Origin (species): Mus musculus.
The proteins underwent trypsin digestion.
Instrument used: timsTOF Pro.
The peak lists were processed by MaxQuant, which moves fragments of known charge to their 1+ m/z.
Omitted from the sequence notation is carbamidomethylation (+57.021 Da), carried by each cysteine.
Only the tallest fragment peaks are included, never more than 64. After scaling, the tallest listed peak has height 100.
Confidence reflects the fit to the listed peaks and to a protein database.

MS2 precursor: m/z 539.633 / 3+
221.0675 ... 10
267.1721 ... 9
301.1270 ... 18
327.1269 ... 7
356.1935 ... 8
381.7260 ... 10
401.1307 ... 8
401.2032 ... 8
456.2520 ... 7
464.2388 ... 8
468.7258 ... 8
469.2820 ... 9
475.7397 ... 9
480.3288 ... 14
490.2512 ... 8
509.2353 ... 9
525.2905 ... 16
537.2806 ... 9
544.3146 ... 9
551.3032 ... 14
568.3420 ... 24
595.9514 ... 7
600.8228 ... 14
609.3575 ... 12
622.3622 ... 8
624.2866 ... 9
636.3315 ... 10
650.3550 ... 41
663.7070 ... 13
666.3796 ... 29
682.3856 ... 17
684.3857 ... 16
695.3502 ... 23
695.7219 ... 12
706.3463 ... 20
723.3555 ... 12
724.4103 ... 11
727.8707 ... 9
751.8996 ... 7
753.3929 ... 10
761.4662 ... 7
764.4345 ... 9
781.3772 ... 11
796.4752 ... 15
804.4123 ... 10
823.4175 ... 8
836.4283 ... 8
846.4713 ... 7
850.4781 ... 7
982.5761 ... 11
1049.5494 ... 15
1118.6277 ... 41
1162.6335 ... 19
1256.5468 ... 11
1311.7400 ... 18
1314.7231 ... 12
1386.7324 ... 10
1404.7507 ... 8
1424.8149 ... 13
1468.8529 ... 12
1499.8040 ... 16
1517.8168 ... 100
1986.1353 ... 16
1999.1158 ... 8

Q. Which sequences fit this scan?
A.
1. VWNVHSVLNVLHSL - near certain, 99%

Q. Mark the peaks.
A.
m/z 356.1935: y3
m/z 469.2820: y4
m/z 551.3032: y10-17^2
m/z 568.3420: y5
m/z 609.3575: y11^2
m/z 622.3622: b11-18^2
m/z 636.3315: b5
m/z 666.3796: y12^2
m/z 682.3856: y6
m/z 723.3555: b6
m/z 804.4123: b7-18
m/z 1049.5494: b9
m/z 1118.6277: y10
m/z 1314.7231: y12-17
m/z 1499.8040: y13-18
m/z 1517.8168: y13